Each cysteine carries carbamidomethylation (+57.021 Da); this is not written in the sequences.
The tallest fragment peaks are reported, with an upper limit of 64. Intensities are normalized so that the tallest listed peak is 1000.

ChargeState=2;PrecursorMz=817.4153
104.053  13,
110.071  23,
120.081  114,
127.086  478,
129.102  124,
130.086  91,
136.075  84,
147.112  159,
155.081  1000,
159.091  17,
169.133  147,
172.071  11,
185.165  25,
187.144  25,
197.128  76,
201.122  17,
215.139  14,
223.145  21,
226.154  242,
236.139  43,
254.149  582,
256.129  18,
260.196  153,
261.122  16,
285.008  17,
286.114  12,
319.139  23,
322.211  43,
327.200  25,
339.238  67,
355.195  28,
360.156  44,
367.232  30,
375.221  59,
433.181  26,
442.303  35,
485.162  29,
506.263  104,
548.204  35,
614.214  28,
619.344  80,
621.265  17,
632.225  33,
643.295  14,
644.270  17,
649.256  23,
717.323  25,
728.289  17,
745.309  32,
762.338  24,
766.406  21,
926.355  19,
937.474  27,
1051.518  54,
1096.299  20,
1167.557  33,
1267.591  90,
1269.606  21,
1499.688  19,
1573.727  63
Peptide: GPVITDNGNFIMDIK
Estimated probability: 99%
Other contenders: none found
Modified residues: none; Theoretical neutral mass: 1632.8181 Da; Observed mass: 1632.816 Da
What each peak is: [(104.053, "Imm-M"), (120.081, "Imm-F"), (127.086, "a2"), (129.102, "y1-H2O"), (130.086, "y1-NH3"), (147.112, "y1"), (155.081, "b2"), (169.133, "int(PV-CO)"), (172.071, "int(NG)"), (187.144, "int(IT-CO)"), (197.128, "int(PV)"), (215.139, "int(IT)"), (226.154, "a3"), (236.139, "b3-H2O"), (254.149, "b3"), (260.196, "y2"), (286.114, "int(NGN)"), (319.139, "int(GNF)"), (339.238, "a4"), (360.156, "int(IMD)"), (367.232, "b4"), (375.221, "y3"), (433.181, "int(NGNF)"), (506.263, "y4"), (619.344, "y5"), (766.406, "y6"), (937.474, "y8"), (1051.518, "y9"), (1267.591, "y11")]

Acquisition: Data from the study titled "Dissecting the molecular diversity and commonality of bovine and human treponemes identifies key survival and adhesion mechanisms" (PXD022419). The proteins were cleaved with trypsin. Source instrument: Q Exactive.